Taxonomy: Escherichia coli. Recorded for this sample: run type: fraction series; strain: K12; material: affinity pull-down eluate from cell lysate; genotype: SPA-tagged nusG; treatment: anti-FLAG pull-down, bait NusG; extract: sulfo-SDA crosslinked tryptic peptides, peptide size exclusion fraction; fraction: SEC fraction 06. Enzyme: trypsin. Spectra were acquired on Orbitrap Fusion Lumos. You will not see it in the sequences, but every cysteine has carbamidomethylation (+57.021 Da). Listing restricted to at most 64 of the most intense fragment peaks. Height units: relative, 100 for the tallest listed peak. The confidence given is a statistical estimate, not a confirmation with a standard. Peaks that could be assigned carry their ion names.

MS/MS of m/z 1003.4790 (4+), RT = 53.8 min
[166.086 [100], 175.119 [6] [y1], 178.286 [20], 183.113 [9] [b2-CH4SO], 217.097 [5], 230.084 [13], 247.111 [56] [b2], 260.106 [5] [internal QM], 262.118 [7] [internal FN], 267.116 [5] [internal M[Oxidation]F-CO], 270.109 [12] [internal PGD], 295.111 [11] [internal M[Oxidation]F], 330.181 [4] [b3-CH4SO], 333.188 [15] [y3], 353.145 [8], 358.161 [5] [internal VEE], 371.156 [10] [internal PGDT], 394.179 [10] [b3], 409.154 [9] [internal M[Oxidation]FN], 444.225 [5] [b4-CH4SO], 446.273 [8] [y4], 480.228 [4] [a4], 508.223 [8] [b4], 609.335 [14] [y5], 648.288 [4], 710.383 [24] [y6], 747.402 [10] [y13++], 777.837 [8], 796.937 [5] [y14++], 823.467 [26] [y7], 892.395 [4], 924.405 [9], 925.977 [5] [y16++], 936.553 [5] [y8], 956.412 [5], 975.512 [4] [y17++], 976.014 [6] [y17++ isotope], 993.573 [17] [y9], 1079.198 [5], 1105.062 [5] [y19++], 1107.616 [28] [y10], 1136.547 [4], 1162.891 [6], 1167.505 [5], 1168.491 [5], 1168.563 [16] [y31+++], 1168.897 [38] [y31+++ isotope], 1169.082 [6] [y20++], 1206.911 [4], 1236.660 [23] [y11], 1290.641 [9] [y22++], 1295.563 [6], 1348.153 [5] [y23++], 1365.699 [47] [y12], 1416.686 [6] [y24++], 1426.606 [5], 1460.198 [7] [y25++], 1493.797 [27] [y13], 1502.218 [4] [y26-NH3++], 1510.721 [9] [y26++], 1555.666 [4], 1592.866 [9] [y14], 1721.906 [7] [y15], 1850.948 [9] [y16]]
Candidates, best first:
1. VM[Oxidation]FNPGDTITSHDGWQMQVEEVKEENGLLTYIGTR 0.99
Chemical formula: C174H268N46O59S2; Theoretical neutral mass: 4009.8826 Da; Precursor error: +1.1 ppm; Bond coverage: 26 of 34; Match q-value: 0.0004; Taxon: Escherichia coli; Observed mass: 4009.887 Da; Order not fixed by the main ion series: V1-M2, P5-I9, G14-W15, M17-Q18, G33-T34